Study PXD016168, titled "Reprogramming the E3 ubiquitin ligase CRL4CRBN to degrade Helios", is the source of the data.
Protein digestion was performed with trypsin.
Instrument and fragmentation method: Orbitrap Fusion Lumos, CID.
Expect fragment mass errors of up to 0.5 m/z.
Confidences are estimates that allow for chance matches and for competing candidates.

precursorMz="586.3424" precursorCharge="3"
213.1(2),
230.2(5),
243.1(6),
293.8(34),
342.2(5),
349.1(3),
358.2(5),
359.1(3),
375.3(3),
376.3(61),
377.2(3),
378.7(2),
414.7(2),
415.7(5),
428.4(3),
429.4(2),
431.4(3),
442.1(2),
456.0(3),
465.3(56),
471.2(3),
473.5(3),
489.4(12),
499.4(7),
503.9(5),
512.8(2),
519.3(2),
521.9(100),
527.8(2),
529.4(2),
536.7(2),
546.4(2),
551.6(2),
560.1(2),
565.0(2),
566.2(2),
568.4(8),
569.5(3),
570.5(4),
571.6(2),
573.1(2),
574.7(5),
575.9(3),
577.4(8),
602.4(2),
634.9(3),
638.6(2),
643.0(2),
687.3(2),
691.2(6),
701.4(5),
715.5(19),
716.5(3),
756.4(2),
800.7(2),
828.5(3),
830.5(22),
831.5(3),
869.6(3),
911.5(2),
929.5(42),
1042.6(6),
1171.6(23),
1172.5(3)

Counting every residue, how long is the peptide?
Residues: 11.

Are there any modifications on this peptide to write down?
Affirmative: a TMT 6/10/11-plex tag on the N-terminus and a TMT 6/10/11-plex tag on K11.

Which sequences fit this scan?
[TMT6plex]-EQDVEVLEPLK[TMT6plex] [very high, 99%]

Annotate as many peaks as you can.
376.3 = y1; 489.4 = y2; 293.8 = y3++; 715.5 = y4; 828.5 = y5; 414.7 = y5++; 602.4 = b3; 701.4 = b4; 830.5 = b5; 415.7 = b5++; 929.5 = b6; 465.3 = b6++; 1042.6 = b7; 521.9 = b7++; 1171.6 = b8; 634.9 = b9++; 568.4 = y3-H2O; 577.4 = b8-H2O++; 377.2 = y1 isotope; 716.5 = y4 isotope; 831.5 = b5 isotope; 1172.5 = b8 isotope

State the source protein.
Nucleosome-remodeling factor subunit BPTF (BPTF, Q12830), residues 1449 to 1459.

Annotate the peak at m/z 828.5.
You are looking at y5 at m/z 828.5, which corresponds to the last 5 residues (LEPLK), charge 1+.

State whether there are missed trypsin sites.
No, none.